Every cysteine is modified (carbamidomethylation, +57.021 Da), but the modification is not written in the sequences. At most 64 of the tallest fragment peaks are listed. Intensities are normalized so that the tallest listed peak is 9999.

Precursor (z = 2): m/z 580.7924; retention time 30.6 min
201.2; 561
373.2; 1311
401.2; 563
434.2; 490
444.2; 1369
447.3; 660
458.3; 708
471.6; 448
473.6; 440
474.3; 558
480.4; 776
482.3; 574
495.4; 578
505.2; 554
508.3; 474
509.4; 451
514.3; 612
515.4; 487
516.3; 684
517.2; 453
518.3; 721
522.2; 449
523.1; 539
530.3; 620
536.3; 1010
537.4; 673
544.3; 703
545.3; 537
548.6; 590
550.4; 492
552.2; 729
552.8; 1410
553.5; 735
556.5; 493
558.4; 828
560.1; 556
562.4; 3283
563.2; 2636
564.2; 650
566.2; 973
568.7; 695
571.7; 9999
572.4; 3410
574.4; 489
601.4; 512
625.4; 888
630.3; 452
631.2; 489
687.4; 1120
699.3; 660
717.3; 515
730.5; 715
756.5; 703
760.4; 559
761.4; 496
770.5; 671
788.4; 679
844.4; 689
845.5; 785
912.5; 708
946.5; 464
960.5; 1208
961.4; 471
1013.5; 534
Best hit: SIDGTGWAPTR
Confidence: confident, 99%
Mods: none
Calculated mass: 1159.5622 Da
Error: +6.9 ppm
Intensity explained: 33%
Cleavages seen: 5 of 10
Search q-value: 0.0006
Termini: one end was not made by the enzyme
Order not shown by the fragments: S1-I2, G4-T5, A8-R11
Explained peaks:
- b2, 201.2
- b4 or y3, 373.2
- y4, 444.2
- b5, 474.3
- precursor-H2O++, 571.7
- y5, 630.3
- y6, 687.4
- b7-H2O, 699.3
- b7, 717.3
- a8, 760.4
- y8, 845.5
- y9, 960.5
- y9 isotope, 961.4

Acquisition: Conditions of this sample: run type: standard; material: synthetic tryptic peptide pool. Fragmentation by CID; spectra measured on Orbitrap Fusion ETD. Fragments were measured at unit resolution, so match them within 0.5 m/z. Material: synthetic peptides.